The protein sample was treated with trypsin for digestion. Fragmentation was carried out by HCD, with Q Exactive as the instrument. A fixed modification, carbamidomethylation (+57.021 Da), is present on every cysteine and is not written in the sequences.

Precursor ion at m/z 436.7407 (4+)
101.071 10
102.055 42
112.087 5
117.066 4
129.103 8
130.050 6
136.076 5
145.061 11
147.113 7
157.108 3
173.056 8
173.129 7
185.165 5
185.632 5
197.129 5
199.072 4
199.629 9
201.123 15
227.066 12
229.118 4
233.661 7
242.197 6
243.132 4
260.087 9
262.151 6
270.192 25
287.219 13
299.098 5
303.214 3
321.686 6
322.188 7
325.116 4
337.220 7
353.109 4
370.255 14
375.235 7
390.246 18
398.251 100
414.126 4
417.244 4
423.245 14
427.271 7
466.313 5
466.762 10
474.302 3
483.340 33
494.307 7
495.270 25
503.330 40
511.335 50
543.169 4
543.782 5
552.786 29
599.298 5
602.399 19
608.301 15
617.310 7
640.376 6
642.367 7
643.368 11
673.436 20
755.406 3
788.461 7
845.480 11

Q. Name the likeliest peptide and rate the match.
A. RIQIEDGSGDAVLSRK
How sure: 99%

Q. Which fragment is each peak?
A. {"101.07": "imm Q", "102.06": "imm E", "112.09": "imm R-NH3", "117.07": "GS-CO internal", "129.10": "y1-H2O", "145.06": "GS internal", "147.11": "y1", "173.06": "DG internal", "173.13": "LS-CO internal", "199.63": "b3++", "201.12": "LS internal", "242.20": "a2", "243.13": "IE internal", "260.09": "DGS internal", "270.19": "b2", "303.21": "y2", "337.22": "y6++", "370.26": "a3", "390.25": "y3", "398.25": "b3", "423.25": "y8++", "466.76": "y9++", "483.34": "a4", "494.31": "b4-NH3", "495.27": "y10++", "503.33": "y4", "511.34": "b4", "543.78": "y11-H2O++", "552.79": "y11++", "602.40": "y5", "608.30": "y12-H2O++", "617.31": "y12++", "640.38": "b5", "673.44": "y6", "755.41": "b6", "788.46": "y7", "845.48": "y8"}

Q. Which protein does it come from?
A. Complement C3 (C3, H9EXI6), residues 290 to 305 (other genes whose proteins hold it: 1).

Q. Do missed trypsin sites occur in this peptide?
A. 2, namely after R1 and R15.

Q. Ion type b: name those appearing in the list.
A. b2, b3, b4, b5 and b6.

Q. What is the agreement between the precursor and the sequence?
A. A theoretical m/z of 436.7392 puts the error at +3.5 ppm.